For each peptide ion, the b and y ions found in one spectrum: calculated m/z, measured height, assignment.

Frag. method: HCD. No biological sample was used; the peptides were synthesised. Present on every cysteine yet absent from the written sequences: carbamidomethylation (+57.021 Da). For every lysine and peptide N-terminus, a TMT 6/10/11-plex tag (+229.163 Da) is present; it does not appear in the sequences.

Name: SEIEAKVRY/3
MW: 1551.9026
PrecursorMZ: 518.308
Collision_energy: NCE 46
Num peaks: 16
182.081 5 y1+
317.202 24 b1+
338.182 5 y2+
433.276 5 y5++
437.251 5 y3+
446.245 100 b2+
497.798 3 y6++
554.340 5 y7++
558.837 38 b6++
559.329 61 b3+
608.371 11 b7++
618.861 11 y8++
688.371 55 b4+
759.409 22 b5+
865.546 5 y5+
994.588 6 y6+

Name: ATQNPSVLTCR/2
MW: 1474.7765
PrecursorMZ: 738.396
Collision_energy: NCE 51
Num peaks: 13
175.119 75 y1+
301.207 92 b1+
335.150 17 y2+
402.255 64 b2+
436.197 12 y3+
530.314 86 b3+
549.281 8 y4+
644.357 100 b4+
648.350 3 y5+
735.382 4 y6+
741.409 9 b5+
828.441 10 b6+
832.435 8 y7+

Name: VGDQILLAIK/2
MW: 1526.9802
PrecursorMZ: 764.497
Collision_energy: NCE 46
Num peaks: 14
329.239 24 b1+
376.276 39 y1+
386.260 11 b2+
489.360 17 y2+
501.287 100 b3+
560.397 17 y3+
629.346 59 b4+
673.481 9 y4+
742.430 33 b5+
786.565 5 y5+
855.514 22 b6+
899.649 1 y6+
968.598 8 b7+
1039.635 3 b8+

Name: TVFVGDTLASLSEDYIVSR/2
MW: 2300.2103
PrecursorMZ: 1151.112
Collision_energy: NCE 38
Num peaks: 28
175.119 26 y1+
262.151 11 y2+
331.218 82 b1+
361.219 9 y3+
430.286 82 b2+
474.303 9 y4+
577.355 94 b3+
637.367 100 y5+
676.423 37 b4+
733.445 11 b5+
752.394 17 y6+
848.472 44 b6+
881.436 3 y7+
949.519 16 b7+
968.468 8 y8+
1062.603 11 b8+
1081.552 6 y9+
1133.640 13 b9+
1168.584 11 y10+
1220.672 6 b10+
1239.622 11 y11+
1352.706 6 y12+
1453.753 21 y13+
1568.780 3 y14+
1625.802 12 y15+
1664.858 3 b14+
1724.870 4 y16+
1871.938 5 y17+

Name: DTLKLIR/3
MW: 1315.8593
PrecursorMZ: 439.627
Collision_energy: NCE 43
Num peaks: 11
175.119 100 y1+
288.203 8 y2+
345.197 26 b1+
379.776 2 y4++
401.287 8 y3+
436.318 3 y5++
446.245 33 b2+
458.797 75 b4++
486.842 16 y6++
515.339 14 b5++
559.329 14 b3+

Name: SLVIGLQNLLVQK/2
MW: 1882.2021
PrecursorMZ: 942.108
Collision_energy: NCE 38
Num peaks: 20
317.202 41 b1+
376.276 64 y1+
430.286 75 b2+
504.334 54 y2+
529.355 100 b3+
603.403 32 y3+
642.439 51 b4+
699.460 40 b5+
716.487 24 y4+
812.544 23 b6+
829.571 13 y5+
940.603 18 b7+
943.614 13 y6+
1054.646 18 b8+
1071.672 9 y7+
1167.730 12 b9+
1241.778 22 y9+
1280.814 11 b10+
1354.862 13 y10+
1379.882 4 b11+

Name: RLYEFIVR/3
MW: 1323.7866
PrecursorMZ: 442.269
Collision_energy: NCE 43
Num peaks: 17
175.119 100 y1+
193.639 35 b1++
194.139 5 y3++
274.187 33 y2+
331.713 11 b3++
386.271 8 b1+
387.271 37 y3+
396.234 79 b4++
469.768 25 b5++
470.269 15 y7++
534.340 60 y4+
662.419 7 b3+
663.382 33 y5+
791.461 43 b4+
826.446 20 y6+
938.530 13 b5+
939.530 21 y7+

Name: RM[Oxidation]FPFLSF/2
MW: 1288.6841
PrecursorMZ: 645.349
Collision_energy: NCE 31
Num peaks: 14
166.086 59 y1+
253.118 100 y2+
366.202 10 y3+
386.271 11 b1+
389.218 13 b4++
462.752 58 b5++
519.294 80 b6++
533.307 6 b2+
562.810 74 b7++
610.324 19 y5+
680.375 15 b3+
757.392 7 y6+
924.496 27 b5+
1037.580 18 b6+

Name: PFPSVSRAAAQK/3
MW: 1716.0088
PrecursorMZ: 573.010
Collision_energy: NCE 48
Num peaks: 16
327.223 6 b1+
376.276 84 y1+
437.277 6 y6++
474.291 100 b2+
500.793 5 b7++
504.334 36 y2+
575.371 35 y3+
622.370 10 y10++
646.409 29 y4+
658.376 42 b4+
695.904 4 y11++
717.446 26 y5+
757.445 16 b5+
844.477 6 b6+
1071.615 5 b8+
1243.732 6 y10+

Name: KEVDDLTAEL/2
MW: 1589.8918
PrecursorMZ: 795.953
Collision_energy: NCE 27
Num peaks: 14
261.145 3 y2+
332.182 2 y3+
433.229 1 y4+
523.300 32 b5++
579.842 15 b6++
587.428 1 b1+
630.366 32 b7++
665.885 45 b8++
730.406 100 b9++
930.566 1 b4+
1045.593 3 b5+
1158.677 4 b6+
1259.725 3 b7+
1330.762 2 b8+

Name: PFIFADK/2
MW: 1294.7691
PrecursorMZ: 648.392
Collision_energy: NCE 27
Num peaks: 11
376.276 100 y1+
474.291 20 b2+
491.303 11 y2+
562.340 19 y3+
587.375 43 b3+
709.408 42 y4+
734.444 13 b4+
805.481 6 b5+
822.492 12 y5+
920.508 41 b6+
969.561 4 y6+

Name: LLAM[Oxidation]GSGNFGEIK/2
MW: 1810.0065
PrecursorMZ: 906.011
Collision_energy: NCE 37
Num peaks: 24
343.254 100 b1+
376.276 72 y1+
456.338 80 b2+
489.360 45 y2+
527.375 63 b3+
618.402 11 y3+
674.411 8 b4+
675.424 37 y4+
731.432 3 b5+
818.464 2 b6+
822.492 22 y5+
875.486 2 b7+
936.535 9 y6+
989.529 4 b8+
993.557 23 y7+
1080.589 11 y8+
1136.597 4 b9+
1137.610 33 y9+
1193.619 3 b10+
1284.646 2 y10+
1322.661 3 b11+
1355.683 2 y11+
1435.745 2 b12+
1468.767 2 y12+

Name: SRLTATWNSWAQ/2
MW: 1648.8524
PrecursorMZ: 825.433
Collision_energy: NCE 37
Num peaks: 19
147.076 52 y1+
218.114 42 y2+
404.193 7 y3+
430.264 8 b6++
473.303 6 b2+
491.225 3 y4+
523.303 16 b7++
580.325 83 b8++
623.841 100 b9++
687.435 4 b4+
716.880 34 b10++
752.399 21 b11++
758.472 7 b5+
859.520 10 b6+
1045.599 9 b7+
1159.642 12 b8+
1246.674 22 b9+
1432.753 4 b10+
1503.791 3 b11+